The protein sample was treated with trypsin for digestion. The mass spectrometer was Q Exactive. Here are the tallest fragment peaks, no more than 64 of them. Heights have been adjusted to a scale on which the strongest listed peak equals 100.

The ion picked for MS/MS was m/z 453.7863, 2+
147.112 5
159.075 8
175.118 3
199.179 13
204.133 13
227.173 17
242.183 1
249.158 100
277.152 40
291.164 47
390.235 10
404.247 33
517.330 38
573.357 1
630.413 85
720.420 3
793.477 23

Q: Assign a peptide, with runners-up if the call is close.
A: LYILLSGK
Match confidence: 99%

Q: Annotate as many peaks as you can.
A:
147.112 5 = y1
159.075 8 = unassigned
175.118 3 = unassigned
199.179 13 = int IL-CO
204.133 13 = y2
227.173 17 = int IL
242.183 1 = unassigned
249.158 100 = a2
277.152 40 = b2
291.164 47 = y3
390.235 10 = b3
404.247 33 = y4
517.330 38 = y5
573.357 1 = unassigned
630.413 85 = y6
720.420 3 = unassigned
793.477 23 = y7

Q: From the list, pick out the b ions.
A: b2 and b3.

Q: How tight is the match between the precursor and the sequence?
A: The theoretical value, m/z 453.7866, yields a relative error of -0.6 ppm.